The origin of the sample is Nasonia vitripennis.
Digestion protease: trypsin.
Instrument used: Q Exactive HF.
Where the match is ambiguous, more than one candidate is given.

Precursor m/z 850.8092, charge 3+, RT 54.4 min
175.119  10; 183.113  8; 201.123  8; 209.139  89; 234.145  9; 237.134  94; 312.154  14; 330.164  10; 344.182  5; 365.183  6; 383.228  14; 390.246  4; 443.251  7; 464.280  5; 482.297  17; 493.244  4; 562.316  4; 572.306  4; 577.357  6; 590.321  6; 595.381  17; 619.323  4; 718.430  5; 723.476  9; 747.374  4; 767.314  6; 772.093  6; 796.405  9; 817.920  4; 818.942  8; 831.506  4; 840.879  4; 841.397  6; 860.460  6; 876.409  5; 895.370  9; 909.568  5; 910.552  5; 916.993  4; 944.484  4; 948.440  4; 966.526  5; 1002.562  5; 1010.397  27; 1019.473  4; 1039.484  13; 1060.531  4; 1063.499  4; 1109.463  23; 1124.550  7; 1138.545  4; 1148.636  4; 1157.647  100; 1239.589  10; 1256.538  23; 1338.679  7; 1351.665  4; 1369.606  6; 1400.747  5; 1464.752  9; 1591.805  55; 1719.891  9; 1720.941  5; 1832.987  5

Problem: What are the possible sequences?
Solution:
  HVPTLAVLKPGVVTVYEQGGDSKR: 0.99

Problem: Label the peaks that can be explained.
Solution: 175.119: y1 | 390.246: y3 | 619.323: y6 | 747.374: y7 | 876.409: y8 | 1039.484: y9 | 1138.545: y10 | 1239.589: y11 | 1338.679: y12 | 1591.805: y15 | 796.405: y15++ | 1719.891: y16 | 860.460: y16++ | 1832.987: y17 | 916.993: y17++ | 966.526: y18++ | 1157.647: y22++ | 772.093: y22+++ | 237.134: b2 | 718.430: b7 | 831.506: b8 | 365.183: y7-H2O++ | 1148.636: y22-H2O++ | 209.139: a2 | 183.113: int VT-H2O | 201.123: int VT | 383.228: int PTLA | 482.297: int PTLAV | 595.381: int PTLAVL